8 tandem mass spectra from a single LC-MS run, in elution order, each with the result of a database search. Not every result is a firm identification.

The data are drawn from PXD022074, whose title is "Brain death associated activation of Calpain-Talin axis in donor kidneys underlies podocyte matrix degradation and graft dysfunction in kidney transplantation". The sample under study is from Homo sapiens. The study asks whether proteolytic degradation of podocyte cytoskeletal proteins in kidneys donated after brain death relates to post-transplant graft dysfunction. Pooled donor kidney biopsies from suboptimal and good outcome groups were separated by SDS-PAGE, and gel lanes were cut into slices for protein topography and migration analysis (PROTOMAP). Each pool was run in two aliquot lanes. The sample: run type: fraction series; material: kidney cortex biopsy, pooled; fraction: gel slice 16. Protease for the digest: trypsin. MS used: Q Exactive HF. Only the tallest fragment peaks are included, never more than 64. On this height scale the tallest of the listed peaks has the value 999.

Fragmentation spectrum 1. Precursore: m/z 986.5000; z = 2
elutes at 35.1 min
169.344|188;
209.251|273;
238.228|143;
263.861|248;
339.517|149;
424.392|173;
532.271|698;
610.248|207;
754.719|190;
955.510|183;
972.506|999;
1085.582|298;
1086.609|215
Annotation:
972.506 y9
532.271 y5
1085.582 y10
610.248 b6-CH4SO
Leading candidate: APDM[Oxidation]DQLVLPSKQPSSNK as its M+1 isotope
Assignment confidence: 60%

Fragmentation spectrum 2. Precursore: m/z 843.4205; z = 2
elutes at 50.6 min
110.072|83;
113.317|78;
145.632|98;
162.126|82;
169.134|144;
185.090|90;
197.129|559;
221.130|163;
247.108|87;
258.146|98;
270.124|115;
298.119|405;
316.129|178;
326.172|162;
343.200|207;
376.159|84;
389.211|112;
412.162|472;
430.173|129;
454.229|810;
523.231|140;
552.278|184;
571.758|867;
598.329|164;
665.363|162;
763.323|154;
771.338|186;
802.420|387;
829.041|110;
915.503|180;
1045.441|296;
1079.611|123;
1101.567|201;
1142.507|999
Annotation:
454.229 b4
197.129 b2
802.420 y6
1101.567 y9
771.338 b7
552.278 y4
915.503 y7
326.172 b3
665.363 y5
169.134 a2
389.211 y3
258.146 y2-NH3
110.072 H immonium
Leading candidate: [Delta:H(2)C(2)]-LGEQMADLHLYNQK
Assignment confidence: 90%

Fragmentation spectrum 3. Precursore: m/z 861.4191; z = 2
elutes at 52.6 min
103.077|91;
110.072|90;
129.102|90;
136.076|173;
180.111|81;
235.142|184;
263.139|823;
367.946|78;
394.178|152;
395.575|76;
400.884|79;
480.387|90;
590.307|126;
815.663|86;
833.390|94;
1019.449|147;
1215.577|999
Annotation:
1215.577 y10
263.139 b2
235.142 a2
136.076 Y immonium
394.178 b3
1019.449 y8
590.307 y4
833.390 y6
Leading candidate: YVMLPVADQDQC[Carbamidomethyl]IR[Methyl]
Assignment confidence: 30%
Runners-up: YVMLPVADQD[Methyl]QC[Carbamidomethyl]IR (10%)

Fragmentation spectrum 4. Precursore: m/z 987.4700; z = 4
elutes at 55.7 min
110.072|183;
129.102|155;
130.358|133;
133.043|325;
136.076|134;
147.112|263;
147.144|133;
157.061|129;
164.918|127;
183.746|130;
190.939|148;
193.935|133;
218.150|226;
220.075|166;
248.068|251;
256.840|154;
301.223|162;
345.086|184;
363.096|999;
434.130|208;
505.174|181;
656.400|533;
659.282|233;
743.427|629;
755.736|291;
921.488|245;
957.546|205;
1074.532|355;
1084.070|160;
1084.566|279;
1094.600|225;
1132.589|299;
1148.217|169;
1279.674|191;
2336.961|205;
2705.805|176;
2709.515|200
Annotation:
363.096 b3
743.427 y7
656.400 y6
1074.532 y30 3+
133.043 a1
1132.589 y21 2+
1084.566 y20 2+ isotope
147.112 y1
248.068 b2
921.488 y17 2+
659.282 internal PHATHD
218.150 y2
1094.600 y10
434.130 b4
957.546 y9
345.086 b3-H2O
110.072 H immonium
505.174 b5
220.075 a2
1084.070 y20 2+
129.102 y1-H2O
136.076 Y immonium
Leading candidate: C[Carbamidomethyl]SDAAGYPHATHDLEGPPLDAYSIQGQHTISPLDLAK as its M+1 isotope
Assignment confidence: 85%
Elemental formula: C172H261N47O58S

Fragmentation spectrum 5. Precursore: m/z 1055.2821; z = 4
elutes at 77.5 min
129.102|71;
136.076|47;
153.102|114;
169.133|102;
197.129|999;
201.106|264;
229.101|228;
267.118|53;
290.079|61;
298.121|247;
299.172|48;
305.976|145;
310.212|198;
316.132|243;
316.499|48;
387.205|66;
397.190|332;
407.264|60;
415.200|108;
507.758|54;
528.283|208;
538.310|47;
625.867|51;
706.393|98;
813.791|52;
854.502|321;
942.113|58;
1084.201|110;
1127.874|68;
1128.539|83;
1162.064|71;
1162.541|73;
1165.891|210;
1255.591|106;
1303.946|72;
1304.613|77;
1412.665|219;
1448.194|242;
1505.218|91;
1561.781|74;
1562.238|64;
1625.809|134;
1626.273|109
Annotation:
197.129 b2
854.502 y8
201.106 internal PM-CO
298.121 internal PMS-H2O
316.132 internal PMS
1448.194 y26 2+
229.101 internal PM
1412.665 y25 2+
528.283 internal PMSVL
310.212 b3
1625.809 y30 2+
1084.201 y30 3+
415.200 internal PMSV
169.133 a2
706.393 b7-H2O
1561.781 y28 2+
1162.064 y20 2+
129.102 y1-H2O
1127.874 y31 3+
290.079 internal C[Carbamidomethyl]E
407.264 b4
942.113 y25 3+
299.172 internal ANI
538.310 b5
Leading candidate: [Delta:H(2)C(2)]-LGIPMSVLMGANIASEVADEKFC[Carbamidomethyl]ETTIGC[Carbamidomethyl]KDPAQGQLLK
Assignment confidence: 40%

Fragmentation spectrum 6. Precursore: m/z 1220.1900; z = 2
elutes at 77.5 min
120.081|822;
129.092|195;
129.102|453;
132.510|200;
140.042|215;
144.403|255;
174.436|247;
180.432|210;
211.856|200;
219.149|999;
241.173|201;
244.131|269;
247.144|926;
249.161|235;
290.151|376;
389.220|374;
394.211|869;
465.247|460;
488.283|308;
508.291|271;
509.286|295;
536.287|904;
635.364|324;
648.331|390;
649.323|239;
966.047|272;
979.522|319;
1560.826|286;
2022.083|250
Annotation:
219.149 a2
247.144 b2
536.287 b5
394.211 b3
120.081 F immonium
465.247 b4
290.151 internal FAA
389.220 internal VFAA
979.522 b9
966.047 b17 2+
508.291 a5
244.131 internal KD
Leading candidate: FVFAAVKDTILQLNLKEYNLV as its M+1 isotope
Assignment confidence: 85%
Elemental formula: C116H184N26O31

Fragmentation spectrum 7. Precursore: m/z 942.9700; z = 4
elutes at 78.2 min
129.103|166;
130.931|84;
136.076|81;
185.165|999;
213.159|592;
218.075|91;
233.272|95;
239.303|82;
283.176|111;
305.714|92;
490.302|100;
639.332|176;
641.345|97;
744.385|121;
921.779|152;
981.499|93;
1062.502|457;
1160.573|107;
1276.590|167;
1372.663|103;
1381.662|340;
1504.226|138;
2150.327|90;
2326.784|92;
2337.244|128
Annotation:
185.165 a2
213.159 b2
1062.502 y18 2+
1381.662 y24 2+
639.332 internal PLGELE
1276.590 y22 2+
744.385 b7-H2O
283.176 internal PGK
1372.663 y24-H2O 2+
490.302 y4
136.076 Y immonium
Leading candidate: VILGTDYPFPLGELEPGKLIESMEEFDEETKNK as its M+1 isotope
Assignment confidence: 60%

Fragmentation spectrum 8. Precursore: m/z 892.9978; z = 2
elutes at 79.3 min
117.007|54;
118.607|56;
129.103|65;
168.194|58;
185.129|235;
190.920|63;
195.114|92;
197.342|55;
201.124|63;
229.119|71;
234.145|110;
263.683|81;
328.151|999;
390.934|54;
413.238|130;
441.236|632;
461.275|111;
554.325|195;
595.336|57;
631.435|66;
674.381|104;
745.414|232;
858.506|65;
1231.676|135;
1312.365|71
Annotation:
328.151 b3
441.236 b4
185.129 a2
745.414 y7
554.325 b5
1231.676 y11
413.238 a4
461.275 y4
234.145 y2
674.381 y6
195.114 b2-H2O
229.119 internal ID
858.506 y8
129.103 y1-H2O
201.124 internal LS
Leading candidate: [Acetyl]-GIDIIIEMLANVNLSK
Assignment confidence: 90%
Elemental formula: C79H137N19O25S